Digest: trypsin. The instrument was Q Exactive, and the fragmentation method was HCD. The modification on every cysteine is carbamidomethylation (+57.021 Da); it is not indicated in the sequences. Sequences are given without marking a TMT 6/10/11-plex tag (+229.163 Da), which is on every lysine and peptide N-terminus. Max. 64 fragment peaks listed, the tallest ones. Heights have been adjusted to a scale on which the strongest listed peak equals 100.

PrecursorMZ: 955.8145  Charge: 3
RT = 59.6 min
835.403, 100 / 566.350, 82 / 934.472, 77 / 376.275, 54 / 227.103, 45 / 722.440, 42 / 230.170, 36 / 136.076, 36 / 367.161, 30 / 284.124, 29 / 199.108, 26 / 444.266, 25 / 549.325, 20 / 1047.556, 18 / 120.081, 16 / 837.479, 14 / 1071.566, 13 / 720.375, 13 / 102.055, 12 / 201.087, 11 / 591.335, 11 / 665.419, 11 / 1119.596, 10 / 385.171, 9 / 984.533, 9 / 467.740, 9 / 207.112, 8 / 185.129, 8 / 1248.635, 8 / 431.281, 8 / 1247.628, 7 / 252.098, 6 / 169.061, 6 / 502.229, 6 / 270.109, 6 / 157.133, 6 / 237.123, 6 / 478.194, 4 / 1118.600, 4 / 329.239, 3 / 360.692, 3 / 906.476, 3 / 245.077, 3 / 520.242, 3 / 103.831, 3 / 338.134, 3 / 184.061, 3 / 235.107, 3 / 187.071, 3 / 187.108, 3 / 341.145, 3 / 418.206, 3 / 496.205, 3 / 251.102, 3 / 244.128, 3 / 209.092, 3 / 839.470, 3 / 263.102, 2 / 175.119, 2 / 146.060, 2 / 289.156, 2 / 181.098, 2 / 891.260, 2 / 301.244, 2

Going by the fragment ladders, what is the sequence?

Taking the precursor at m/z 955.8145 with its charge of 3+, we get a neutral mass of 2864.422 Da.

y ladder as read from the C-terminus, with water plus a proton (19.018) as the base:
y1 376.275: +357.257 = K(+229.16)
y2 566.350: +190.075 = W(+3.99)
y3 665.419: +99.069 = V
y4 722.440: +57.021 = G
y6 984.533: +262.093 = possibly D + F, or M + M
y7 1071.566: +87.033 = S
Taking the last y ion from MH+ leaves 1793.86 = unidentified residues

b ladder, starting at 1.007 for a proton, read from the N-terminus:
b1 329.239: +328.232 = V with the terminal +229.16
b2 444.266: +115.027 = D
b3 591.335: +147.069 = F
b4 720.375: +129.040 = E
b5 835.403: +115.028 = D
b6 934.472: +99.069 = V
b7 1047.556: +113.084 = L/I
b8 1118.600: +71.044 = A
b9 1247.628: +129.028 = E

Between the cleavages of b 1247.628 and y 1071.566, by the precursor mass: 547.24 = unidentified residues

That gives VDFEDVLAE(547.24 Da)S(262.093 Da)GVW(+3.99)K; these steps do not settle the rest. Each L may be isoleucine.

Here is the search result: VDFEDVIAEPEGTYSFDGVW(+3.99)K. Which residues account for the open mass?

Gap 547.24 -> PEGTY (547.228)
Gap 262.093 -> FD (262.095)
Peptide mass: 2864.416 Da (calculated).

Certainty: 0.90
Ions assigned: {"102.055": "imm(E)", "120.081": "imm(F)", "136.076": "imm(Y)", "157.133": "int IA-CO", "169.061": "int EG-H2O", "185.129": "int IA", "187.071": "int EG", "199.108": "int EP-CO", "201.087": "int AE", "207.112": "int SF-CO", "209.092": "int EP-H2O", "227.103": "int EP", "230.170": "intact tag", "235.107": "int SF", "245.077": "int ED", "251.102": "int YS", "263.102": "int DF", "284.124": "int PEG", "301.244": "a1", "329.239": "b1", "376.275": "y1", "385.171": "int PEGT", "444.266": "b2", "549.325": "y2-NH3", "566.350": "y2", "591.335": "b3", "665.419": "y3", "720.375": "b4", "722.440": "y4", "835.403": "b5", "906.476": "a6", "934.472": "b6", "984.533": "y6", "1047.556": "b7", "1071.566": "y7", "1118.600": "b8", "1247.628": "b9", "1248.635": "b9 M+1"}